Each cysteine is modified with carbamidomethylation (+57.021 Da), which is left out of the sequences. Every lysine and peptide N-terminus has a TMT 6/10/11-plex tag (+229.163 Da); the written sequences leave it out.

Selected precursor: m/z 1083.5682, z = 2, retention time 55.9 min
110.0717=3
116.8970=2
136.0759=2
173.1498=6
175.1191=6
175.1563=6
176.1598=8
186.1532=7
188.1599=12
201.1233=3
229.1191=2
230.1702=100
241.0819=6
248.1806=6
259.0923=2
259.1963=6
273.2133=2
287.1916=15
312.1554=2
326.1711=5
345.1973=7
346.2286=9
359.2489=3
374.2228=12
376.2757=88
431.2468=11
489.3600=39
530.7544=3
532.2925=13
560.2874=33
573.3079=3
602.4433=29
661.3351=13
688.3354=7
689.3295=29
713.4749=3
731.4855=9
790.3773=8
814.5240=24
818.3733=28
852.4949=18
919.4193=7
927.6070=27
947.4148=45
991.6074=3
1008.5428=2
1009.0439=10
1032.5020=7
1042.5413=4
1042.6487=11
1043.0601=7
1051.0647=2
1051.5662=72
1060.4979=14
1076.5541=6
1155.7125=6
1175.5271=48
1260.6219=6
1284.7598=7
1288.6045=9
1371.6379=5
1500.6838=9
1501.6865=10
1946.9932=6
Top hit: GSGEEEEIDIM[Oxidation]ELLK, probability 0.99
Modifications: oxidation on M11; Chemical formula: C87[13C]8H158N18[15N]2O34S; Precursor error: +1.8 ppm; Explained intensity: 83%; Bonds covered: 14 of 14; Source protein: Titin (Ttn, A2ASS6); Position in protein: 9458-9472; Organism: Mus musculus; Residues the ladder does not order: none
Peaks accounted for: 201.12 int(ID-CO); 229.12 int(ID); 230.17 whole tag; 241.08 int(EE-H2O); 259.09 int(EE); 259.20 a1; 287.19 b1; 346.23 a2; 359.25 y1-NH3; 374.22 b2; 376.28 y1; 431.25 b3; 489.36 y2; 532.29 a4; 560.29 b4; 602.44 y3; 661.34 a5; 689.33 b5; 713.47 y4-H2O; 731.49 y4; 790.38 a6; 814.52 y5-CH4SO; 818.37 b6; 919.42 a7; 927.61 y6-CH4SO; 947.41 b7; 991.61 y6; 1032.50 a8; 1051.57 prec-CH4SO^2; 1060.50 b8; 1155.71 y8-CH4SO; 1175.53 b9; 1260.62 a10; 1284.76 y9-CH4SO; 1288.60 b10; 1371.64 b11-CH4SO; 1500.68 b12-CH4SO; 1501.69 b12-CH4SO iso1

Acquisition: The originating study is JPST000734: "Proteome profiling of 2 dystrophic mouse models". Taxonomy: Mus musculus. Experimental condition: strain: C57BL/6 background; material: tibialis anterior muscle; health: mixed: healthy and Duchenne muscular dystrophy models; time: 80 weeks of age; multiplexed genotypes: wild type, mdx, mdx52 (3 mice each); fraction: IEF fraction 12. Enzyme used for proteolysis: trypsin. Which instrument and fragmentation? Q Exactive and HCD.